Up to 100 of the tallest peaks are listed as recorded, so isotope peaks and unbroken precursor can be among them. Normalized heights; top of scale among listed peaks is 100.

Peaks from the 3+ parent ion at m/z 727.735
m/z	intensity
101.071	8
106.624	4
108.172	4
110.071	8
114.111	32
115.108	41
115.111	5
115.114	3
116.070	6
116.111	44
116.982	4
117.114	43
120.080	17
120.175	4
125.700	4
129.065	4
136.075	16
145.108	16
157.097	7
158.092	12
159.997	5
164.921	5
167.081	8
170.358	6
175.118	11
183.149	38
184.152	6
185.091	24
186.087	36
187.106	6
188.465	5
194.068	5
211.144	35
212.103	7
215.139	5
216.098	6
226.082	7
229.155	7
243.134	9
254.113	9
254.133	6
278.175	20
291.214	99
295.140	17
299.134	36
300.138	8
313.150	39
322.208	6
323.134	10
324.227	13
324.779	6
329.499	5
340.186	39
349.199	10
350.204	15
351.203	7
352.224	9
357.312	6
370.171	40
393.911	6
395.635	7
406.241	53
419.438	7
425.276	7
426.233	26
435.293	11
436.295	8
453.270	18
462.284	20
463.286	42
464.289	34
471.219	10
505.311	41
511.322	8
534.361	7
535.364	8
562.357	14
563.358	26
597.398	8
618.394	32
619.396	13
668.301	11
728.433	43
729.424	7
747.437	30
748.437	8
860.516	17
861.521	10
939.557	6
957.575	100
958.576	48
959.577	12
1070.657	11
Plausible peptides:
1. [Acetyl]-AANATTNPSQLLPLELVDK[iTRAQ4plex] (high, 99%)
Chemical formula: C93[13C]3H161N24[15N]O32 | Theoretical neutral mass: 2180.1810 Da | Share of listed intensity explained: 70% | Bond coverage: 12 of 18 | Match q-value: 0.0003 | Species: Mus musculus | Residues the ladder does not order: A1-A2, T6-L11
Labelled peaks:
- 957.58: y7
- 291.21: y1
- 406.24: y2
- 958.58: y7 13C
- 116.11: reporter
- 117.11: reporter
- 115.11: reporter
- 505.31: y3
- 370.17: b4
- 313.15: internal TNP
- 340.19: internal PLE
- 183.15: internal LP-CO
- 186.09: internal AN
- 299.13: b3
- 211.14: internal LP
- 618.39: y4
- 114.11: reporter
- 747.44: y5
- 426.23: internal PSQL
- 185.09: b2
- 453.27: internal LPLE
- 860.52: y6
- 295.14: internal TNP-H2O
- 145.11: cleaved tag
- 619.40: y4 13C
- 324.23: internal LLP
- 158.09: internal AN-CO
- 959.58: y7 13C2
- 668.30: b7-H2O
- 1070.66: y8
- 471.22: b5
- 861.52: y6 13C
- 243.13: internal LE
- 167.08: b2-H2O
- 748.44: y5 13C
- 300.14: b3 13C
- 101.07: imm(Q)
- 157.10: a2
- 212.10: internal NP
- 729.42: y5-H2O
- 184.15: internal LP-CO 13C
- 216.10: internal TN
- 939.56: y7-H2O
- 215.14: internal LE-CO
- 115.11: reporter
- 115.11: reporter

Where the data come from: The sample is from Mus musculus. Proteins were proteolysed with trypsin. Acquired on Q Exactive.